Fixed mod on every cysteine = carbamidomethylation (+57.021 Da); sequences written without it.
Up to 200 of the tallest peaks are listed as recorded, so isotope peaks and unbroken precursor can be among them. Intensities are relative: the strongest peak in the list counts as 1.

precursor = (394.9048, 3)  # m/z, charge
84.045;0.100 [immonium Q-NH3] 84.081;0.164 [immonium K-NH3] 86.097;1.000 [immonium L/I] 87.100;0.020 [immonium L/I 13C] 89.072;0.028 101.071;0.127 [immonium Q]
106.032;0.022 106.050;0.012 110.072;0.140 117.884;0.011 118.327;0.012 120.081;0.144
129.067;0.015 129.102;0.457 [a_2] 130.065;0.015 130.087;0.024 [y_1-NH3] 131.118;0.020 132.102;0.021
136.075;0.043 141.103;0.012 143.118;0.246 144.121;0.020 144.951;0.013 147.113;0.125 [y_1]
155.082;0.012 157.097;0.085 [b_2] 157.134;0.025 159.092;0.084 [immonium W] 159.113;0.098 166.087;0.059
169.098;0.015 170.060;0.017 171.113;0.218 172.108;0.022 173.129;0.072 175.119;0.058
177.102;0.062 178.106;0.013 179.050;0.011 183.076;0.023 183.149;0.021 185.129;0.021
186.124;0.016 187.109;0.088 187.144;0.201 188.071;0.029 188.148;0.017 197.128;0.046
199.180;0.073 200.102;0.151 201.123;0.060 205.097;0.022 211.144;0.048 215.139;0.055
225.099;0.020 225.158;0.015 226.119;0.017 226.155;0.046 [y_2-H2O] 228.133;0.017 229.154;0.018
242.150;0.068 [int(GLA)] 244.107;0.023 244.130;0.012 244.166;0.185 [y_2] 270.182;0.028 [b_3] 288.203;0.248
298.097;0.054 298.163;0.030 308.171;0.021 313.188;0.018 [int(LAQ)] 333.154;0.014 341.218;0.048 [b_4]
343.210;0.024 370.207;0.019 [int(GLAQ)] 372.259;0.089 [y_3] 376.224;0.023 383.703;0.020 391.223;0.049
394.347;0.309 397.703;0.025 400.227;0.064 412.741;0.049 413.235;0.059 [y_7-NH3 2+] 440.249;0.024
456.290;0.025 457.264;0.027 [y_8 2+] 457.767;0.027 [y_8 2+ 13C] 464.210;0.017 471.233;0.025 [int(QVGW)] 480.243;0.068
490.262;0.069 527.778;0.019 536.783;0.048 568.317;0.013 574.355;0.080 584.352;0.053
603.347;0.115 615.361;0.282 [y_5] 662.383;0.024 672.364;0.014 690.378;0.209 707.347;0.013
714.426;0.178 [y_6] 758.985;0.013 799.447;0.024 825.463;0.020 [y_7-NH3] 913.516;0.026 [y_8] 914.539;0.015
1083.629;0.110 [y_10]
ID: VGLAQVGWKPK (near certain)
PTMs: none
Molecular formula: C56H91N15O13
Monoisotopic mass: 1181.6921 Da
Explained intensity: 45%
Bonds covered: 9 of 10
Protein's organism: Nematostella vectensis

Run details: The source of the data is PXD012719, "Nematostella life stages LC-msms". Material from Nematostella vectensis was analysed. Digested with trypsin. Analysis was carried out on Q Exactive. Fragment m/z values are singly charged equivalents where a charge could be assigned, and as recorded otherwise.